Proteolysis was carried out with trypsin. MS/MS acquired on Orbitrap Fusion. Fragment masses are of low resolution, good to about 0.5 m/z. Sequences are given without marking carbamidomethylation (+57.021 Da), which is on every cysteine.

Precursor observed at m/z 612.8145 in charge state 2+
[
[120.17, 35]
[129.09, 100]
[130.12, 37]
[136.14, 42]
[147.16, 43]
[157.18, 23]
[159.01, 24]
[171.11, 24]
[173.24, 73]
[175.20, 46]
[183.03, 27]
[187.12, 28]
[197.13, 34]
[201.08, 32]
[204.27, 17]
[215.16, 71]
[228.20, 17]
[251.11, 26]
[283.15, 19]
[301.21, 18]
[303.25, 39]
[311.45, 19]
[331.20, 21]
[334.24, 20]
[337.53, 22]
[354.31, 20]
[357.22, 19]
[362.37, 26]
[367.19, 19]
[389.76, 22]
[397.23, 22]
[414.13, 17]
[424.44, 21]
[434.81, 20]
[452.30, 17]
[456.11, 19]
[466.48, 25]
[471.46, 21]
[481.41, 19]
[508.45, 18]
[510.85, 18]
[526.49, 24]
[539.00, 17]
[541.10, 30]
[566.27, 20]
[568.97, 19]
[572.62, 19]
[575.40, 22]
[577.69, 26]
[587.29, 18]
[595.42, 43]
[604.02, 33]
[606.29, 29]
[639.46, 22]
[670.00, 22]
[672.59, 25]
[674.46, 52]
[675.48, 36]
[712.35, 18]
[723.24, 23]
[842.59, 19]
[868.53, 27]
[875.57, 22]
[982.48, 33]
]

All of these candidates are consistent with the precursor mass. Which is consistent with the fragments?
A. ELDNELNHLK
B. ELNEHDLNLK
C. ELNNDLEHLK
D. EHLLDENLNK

Chosen: C (ELNNDLEHLK). Match counts for b and y ions: 4 for A, 6 for B, 9 for C and 1 for D.

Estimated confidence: confident
Fragment ions: 129.09 y1-H2O, 147.16 y1, 215.16 a2, 357.22 b3, 397.23 y3, 434.81 y7^2, 471.46 b4, 526.49 y4, 604.02 precursor-H2O^2, 639.46 y5, 868.53 y7, 982.48 y8